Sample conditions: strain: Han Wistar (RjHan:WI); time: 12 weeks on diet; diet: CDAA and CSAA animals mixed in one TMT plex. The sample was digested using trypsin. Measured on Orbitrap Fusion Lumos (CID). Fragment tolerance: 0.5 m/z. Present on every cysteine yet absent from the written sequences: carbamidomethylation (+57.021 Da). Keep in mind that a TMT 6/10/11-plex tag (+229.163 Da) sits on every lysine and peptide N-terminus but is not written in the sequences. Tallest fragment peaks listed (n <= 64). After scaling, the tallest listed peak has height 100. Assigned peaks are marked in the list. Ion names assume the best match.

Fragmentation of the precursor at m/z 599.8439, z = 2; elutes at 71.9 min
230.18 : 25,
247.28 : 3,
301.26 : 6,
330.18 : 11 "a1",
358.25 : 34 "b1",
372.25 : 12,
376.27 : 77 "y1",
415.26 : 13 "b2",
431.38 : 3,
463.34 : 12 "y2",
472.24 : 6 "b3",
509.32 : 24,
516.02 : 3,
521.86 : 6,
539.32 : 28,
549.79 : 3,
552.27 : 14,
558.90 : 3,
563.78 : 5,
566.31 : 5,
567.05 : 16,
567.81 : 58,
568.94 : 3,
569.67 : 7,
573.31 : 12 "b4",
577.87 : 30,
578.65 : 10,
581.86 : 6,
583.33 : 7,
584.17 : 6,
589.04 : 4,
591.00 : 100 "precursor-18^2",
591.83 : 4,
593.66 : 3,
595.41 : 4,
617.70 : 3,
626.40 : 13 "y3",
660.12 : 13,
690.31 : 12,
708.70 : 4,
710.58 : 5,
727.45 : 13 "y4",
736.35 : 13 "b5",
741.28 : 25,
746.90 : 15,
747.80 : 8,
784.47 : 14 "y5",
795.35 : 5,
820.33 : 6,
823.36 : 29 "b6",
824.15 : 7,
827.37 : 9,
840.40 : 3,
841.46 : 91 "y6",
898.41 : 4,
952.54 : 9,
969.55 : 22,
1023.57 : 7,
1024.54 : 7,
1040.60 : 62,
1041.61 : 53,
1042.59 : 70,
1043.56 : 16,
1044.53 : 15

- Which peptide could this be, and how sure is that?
  QGGTYSK 99%

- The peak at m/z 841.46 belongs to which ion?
  m/z 841.46 represents y6, namely the last 6 residues (GGTYSK), charge 1+.

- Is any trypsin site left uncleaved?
  No missed sites.

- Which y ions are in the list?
  y1, y2, y3, y4, y5 and y6.

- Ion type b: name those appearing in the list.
  b1, b2, b3, b4, b5 and b6.